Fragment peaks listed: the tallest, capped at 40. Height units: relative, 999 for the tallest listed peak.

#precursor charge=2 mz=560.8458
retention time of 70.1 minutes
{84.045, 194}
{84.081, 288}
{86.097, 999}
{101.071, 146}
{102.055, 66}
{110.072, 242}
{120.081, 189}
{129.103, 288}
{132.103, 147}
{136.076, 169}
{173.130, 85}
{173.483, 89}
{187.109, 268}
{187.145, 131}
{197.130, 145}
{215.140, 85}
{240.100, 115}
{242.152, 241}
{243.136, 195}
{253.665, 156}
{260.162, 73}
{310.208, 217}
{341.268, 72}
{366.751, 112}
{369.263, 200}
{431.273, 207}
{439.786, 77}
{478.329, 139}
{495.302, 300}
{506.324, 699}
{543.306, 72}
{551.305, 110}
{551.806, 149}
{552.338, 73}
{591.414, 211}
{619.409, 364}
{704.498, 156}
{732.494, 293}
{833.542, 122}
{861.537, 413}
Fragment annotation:
mz,ion
132.103,y1 +I
260.162,y2 +Q
369.263,b3 +RVL
506.324,b4 +H
253.665,b4 2+
619.409,b5 +L
310.208,b5 2+
732.494,b6 +L
366.751,b6 2+
861.537,b7 +E
431.273,b7 2+
495.302,b8 2+ +Q
242.152,y2-H2O
243.136,y2-NH3
341.268,a3
478.329,a4
591.414,a5
704.498,a6
833.542,a7
552.338,parent-NH3 2+
84.045,immonium E-H2O
86.097,immonium L/I
101.071,immonium Q
102.055,immonium E
110.072,immonium H
Interpretation: RVLHLLEQI
Certainty: 0.99
Alternatives: nothing close
Elemental formula: C51H89N15O13 | Calculated mass: 1119.6764 Da | Intensity explained: 73% | Backbone bonds with an ion: 6 of 8 | From protein: Adenomatous polyposis coli protein (APC, P25054) | Position in protein: 405-413 | Observed mass: 1119.677 Da | Residues the ladder does not order: R1-L3

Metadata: Sample from Homo sapiens. Protease: none. Instrument: Orbitrap Fusion; fragmentation: HCD.